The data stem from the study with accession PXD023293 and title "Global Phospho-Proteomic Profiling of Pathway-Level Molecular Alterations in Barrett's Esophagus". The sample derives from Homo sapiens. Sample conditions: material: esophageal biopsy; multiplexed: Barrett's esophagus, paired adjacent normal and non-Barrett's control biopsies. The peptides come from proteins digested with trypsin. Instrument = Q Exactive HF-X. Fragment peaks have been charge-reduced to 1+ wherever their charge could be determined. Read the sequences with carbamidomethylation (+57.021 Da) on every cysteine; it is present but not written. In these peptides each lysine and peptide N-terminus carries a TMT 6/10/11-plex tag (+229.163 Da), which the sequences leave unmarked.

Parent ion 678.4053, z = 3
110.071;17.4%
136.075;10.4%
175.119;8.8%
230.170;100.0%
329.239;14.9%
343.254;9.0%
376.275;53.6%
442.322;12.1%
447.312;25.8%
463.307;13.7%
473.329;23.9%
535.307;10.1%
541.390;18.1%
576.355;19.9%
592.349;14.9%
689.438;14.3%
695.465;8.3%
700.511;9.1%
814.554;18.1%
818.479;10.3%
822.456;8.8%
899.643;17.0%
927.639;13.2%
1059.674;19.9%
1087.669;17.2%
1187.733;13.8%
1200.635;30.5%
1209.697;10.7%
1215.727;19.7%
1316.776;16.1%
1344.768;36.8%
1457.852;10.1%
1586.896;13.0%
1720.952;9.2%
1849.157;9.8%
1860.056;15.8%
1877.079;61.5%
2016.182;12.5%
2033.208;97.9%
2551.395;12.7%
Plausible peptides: {"IKNLCQELEAK": "99%"}
Modified residues: only the fixed ones
Error: -0.9 ppm
Share of listed intensity explained: 62%
Cleavages seen: 10 of 10
Source protein: Rho GTPase-activating protein 18 (ARHGAP18, Q8N392)
Species: Homo sapiens
Neutral mass: 2032.194 Da
Stretches of unproven order: none
Annotation:
cleaved tag	230.170
b1	343.254
y1	376.275
y2	447.312
y3	576.355
y4	689.438
b2	700.511
b3	814.554
y5	818.479
a4	899.643
b4	927.639
a5	1059.674
b5	1087.669
a6	1187.733
b6	1215.727
a7	1316.776
b7	1344.768
b8	1457.852
b9	1586.896
prec	2033.208